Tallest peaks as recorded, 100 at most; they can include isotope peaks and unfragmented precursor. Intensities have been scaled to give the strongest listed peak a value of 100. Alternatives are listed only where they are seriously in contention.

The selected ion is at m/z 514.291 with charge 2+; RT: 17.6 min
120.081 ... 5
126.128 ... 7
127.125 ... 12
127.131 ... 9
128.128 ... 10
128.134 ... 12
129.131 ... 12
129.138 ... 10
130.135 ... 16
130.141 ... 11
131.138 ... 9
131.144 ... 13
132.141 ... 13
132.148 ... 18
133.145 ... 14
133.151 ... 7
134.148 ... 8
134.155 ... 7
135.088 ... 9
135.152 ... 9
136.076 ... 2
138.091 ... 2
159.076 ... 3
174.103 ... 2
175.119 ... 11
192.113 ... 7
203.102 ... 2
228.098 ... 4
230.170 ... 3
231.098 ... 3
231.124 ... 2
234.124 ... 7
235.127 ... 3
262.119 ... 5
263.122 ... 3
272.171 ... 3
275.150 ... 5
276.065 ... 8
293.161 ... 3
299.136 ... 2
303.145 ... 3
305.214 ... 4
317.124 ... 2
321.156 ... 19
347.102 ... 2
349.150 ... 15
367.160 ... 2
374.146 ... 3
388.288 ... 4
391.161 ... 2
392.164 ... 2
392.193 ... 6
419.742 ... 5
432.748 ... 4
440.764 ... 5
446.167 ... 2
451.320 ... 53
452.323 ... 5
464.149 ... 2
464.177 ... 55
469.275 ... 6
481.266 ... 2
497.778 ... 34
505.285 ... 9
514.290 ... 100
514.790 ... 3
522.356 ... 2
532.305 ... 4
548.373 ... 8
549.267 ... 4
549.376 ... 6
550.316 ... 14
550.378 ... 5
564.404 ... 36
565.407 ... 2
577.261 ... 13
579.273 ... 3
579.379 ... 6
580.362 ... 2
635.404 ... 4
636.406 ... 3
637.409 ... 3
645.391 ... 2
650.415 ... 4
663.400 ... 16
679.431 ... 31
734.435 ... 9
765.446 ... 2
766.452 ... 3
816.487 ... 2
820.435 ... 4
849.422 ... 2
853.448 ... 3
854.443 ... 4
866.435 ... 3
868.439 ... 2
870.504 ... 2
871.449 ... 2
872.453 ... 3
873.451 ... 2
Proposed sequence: GFGSDLK(+304.21) (prob. 0.65) / other (prob. 0.35)
Neutral mass: 1026.567 Da
Fragment annotation: imm F 120.081 | tag reporter 126.128 | tag reporter 127.125 | tag reporter 127.131 | tag reporter 128.128 | tag reporter 128.134 | tag reporter 129.131 | tag reporter 129.138 | tag reporter 130.135 | tag reporter 130.141 | tag reporter 131.138 | tag reporter 131.144 | tag reporter 132.141 | tag reporter 132.148 | tag reporter 133.145 | tag reporter 133.151 | tag reporter 134.148 | tag reporter 134.155 | tag reporter 135.152 | a3 234.124 | a3 isotope 235.127 | b3 262.119 | whole tag 305.214 | a4 321.156 | b4 349.150 | b5-H2O 446.167 | y1 451.320 | y1 isotope 452.323 | b5 464.177 | p-H2O^2+ 505.285 | p^2+ 514.290 | p^2+ isotope 514.790 | a6 549.267 | y2 564.404 | y2 isotope 565.407 | b6 577.261 | y3 679.431

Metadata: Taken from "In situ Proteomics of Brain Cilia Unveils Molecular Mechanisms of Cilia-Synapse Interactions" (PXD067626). The sample originates from Mus musculus. Experimental condition: extract: streptavidin-enriched biotinylated proteins; fraction: fraction 3. Peptides were produced with trypsin as the protease. The data were collected using HCD fragmentation.